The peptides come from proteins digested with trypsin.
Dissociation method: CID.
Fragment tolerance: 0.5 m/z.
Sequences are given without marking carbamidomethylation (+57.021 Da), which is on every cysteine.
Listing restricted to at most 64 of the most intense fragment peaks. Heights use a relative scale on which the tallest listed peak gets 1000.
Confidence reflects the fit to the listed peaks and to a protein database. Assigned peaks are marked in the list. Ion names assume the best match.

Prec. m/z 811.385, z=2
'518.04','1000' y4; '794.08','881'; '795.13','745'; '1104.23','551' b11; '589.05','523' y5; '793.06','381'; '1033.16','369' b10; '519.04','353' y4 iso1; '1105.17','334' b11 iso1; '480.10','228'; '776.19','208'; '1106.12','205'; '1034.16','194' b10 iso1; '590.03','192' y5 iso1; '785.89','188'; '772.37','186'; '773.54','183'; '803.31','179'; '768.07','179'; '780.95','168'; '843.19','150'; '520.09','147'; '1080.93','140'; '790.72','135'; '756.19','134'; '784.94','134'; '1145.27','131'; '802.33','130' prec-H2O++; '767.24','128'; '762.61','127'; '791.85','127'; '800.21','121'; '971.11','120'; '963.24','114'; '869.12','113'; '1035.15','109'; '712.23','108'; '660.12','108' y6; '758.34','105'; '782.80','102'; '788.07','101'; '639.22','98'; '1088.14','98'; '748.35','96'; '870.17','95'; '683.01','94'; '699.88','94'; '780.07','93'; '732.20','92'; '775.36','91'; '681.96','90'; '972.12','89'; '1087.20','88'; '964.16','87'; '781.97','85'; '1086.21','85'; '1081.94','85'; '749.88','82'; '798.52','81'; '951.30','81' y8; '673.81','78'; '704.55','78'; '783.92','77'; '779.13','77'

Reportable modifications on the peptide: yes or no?
Modifications to report: none.

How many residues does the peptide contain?
15 amino acid residues.

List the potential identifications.
AQASALEQYAAPNCK - 95%

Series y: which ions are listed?
y4, y5, y6 and y8.

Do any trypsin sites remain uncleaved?
The peptide contains none.